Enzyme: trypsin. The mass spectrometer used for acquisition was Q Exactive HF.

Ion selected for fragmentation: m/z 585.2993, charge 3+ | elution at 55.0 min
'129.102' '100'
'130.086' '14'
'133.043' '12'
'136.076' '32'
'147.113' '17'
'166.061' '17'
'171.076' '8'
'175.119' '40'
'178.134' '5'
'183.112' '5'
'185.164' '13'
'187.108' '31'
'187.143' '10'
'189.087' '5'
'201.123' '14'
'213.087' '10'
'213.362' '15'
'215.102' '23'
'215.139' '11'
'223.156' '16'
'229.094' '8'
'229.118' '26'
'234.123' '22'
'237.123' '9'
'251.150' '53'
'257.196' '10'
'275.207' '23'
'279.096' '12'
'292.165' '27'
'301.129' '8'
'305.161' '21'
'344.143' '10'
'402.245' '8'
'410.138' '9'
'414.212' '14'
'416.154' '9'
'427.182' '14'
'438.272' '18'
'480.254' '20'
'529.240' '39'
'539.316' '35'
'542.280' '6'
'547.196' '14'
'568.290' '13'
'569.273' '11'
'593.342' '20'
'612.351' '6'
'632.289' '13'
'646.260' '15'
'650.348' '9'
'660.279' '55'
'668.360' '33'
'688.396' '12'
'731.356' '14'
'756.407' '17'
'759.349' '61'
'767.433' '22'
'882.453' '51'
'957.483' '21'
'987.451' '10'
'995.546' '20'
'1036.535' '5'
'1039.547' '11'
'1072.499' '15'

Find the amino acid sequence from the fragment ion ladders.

Precursor m/z 585.2993, charge 3+, neutral mass 1752.876 Da.

Here is the y series, read from the C-terminus and starting from water plus a proton (19.018):
y1 147.113: +128.095 = K
y2 275.207: +128.094 = K
y3 438.272: +163.065 = Y
y4 539.316: +101.044 = T
y5 668.360: +129.044 = E
y6 767.433: +99.073 = V
y7 882.453: +115.020 = D
y8 995.546: +113.093 = L/I
Final y -> MH+: 758.34 = a stretch of undetermined residues

For the b series, read from the N-terminus and start from a proton (1.007):
b2 251.150: +250.143 = a mass that would fit H + L/I
b3 414.212: +163.062 = Y
b4 529.240: +115.028 = D
b5 660.279: +131.039 = M
b6 759.349: +99.070 = V
b8 987.451: +228.102 = a mass that would fit D + L/I, or E + V, or M + P, or N + N

Reading, N- to C-terminus: [250.143 Da]YDMVLDVETYKK (unresolved stretches are given as masses). Each L may be isoleucine.

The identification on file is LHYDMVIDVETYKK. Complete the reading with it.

LH weighs 250.143, for the gap of 250.143.
The whole peptide comes to 1752.876 Da, against 1752.876 measured.

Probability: 99%
Fragment annotation: 129.102 (y1-H2O), 130.086 (y1-NH3), 136.076 (Imm-Y), 147.113 (y1), 187.108 (internal DV-CO), 201.123 (internal ID-CO), 215.102 (internal DV), 223.156 (a2), 229.118 (internal ID), 251.150 (b2), 257.196 (y2-H2O), 275.207 (y2), 279.096 (internal YD), 292.165 (internal YK), 301.129 (internal HY), 344.143 (internal DVE), 410.138 (internal YDM), 414.212 (b3), 416.154 (internal HYD), 438.272 (y3), 529.240 (b4), 539.316 (y4), 547.196 (internal HYDM), 632.289 (a5), 650.348 (y5-H2O), 660.279 (b5), 668.360 (y5), 731.356 (a6), 759.349 (b6), 767.433 (y6), 882.453 (y7), 987.451 (b8), 995.546 (y8)